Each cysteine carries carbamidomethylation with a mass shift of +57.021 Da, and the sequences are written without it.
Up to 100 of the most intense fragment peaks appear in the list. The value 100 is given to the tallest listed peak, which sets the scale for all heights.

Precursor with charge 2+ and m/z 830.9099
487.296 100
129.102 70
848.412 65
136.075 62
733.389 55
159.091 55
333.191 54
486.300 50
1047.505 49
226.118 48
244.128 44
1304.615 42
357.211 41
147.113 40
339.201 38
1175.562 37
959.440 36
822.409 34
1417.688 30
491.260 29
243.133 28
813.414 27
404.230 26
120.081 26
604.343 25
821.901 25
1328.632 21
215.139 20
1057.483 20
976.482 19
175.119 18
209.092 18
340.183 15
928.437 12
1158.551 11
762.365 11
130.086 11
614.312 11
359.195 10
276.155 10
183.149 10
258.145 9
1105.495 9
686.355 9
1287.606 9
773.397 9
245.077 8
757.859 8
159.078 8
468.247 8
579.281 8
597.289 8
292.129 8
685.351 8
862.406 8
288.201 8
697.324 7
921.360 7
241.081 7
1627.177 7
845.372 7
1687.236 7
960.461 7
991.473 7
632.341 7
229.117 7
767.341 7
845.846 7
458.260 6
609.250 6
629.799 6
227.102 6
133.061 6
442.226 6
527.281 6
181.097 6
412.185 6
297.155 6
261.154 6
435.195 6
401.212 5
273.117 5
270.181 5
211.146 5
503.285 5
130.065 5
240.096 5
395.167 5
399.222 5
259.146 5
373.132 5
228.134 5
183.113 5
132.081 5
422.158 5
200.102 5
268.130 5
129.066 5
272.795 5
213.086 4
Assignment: DKLEQAQN[Deamidated]ELSAWK (99%)
Modified residues: deamidation on N8
Precursor mass error: -3.1 ppm
Matched intensity: 65%
Protein match: Pre-mRNA-splicing regulator WTAP (WTAP, Q15007)
Organism: Homo sapiens
Measured neutral mass: 1659.805 Da
Order taken from the database: none
Peak annotations: 129.102 y1-H2O; 848.412 y7; 733.389 y6; 159.091 imm W; 333.191 y2; 1047.505 y9; 226.118 b2-H2O; 244.128 b2; 1304.615 y11; 357.211 b3; 147.113 y1; 339.201 b3-H2O; 1175.562 y10; 959.440 y8-NH3; 822.409 precursor-NH3 2+; 1417.688 y12; 491.260 y4; 243.133 int LE; 813.414 b7; 404.230 y3; 604.343 y5; 821.901 precursor-H2O 2+; 1328.632 b12; 215.139 int LE-CO; 1057.483 b9; 976.482 y8; 340.183 b3-NH3; 928.437 b8; 1158.551 y10-NH3; 130.086 y1-NH3; 614.312 b5; 773.397 y13 2+; 245.077 int N[Deamidated]E; 757.859 b13 2+; 159.078 int SA; 468.247 b4-H2O; 579.281 y10-H2O 2+; 597.289 b5-NH3; 685.351 b6; 227.102 b2-NH3; 442.226 int LEQA; 373.132 int QN[Deamidated]E; 200.102 int QA

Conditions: Sample from Homo sapiens. Sample conditions: strain: K562; treatment: none (nuclear proteome); extract: nuclear extract, FASP digest; method: label-free, SAX fractionation; fraction: SAX pH 3. The peptides come from proteins digested with trypsin. Fragmentation technique: HCD.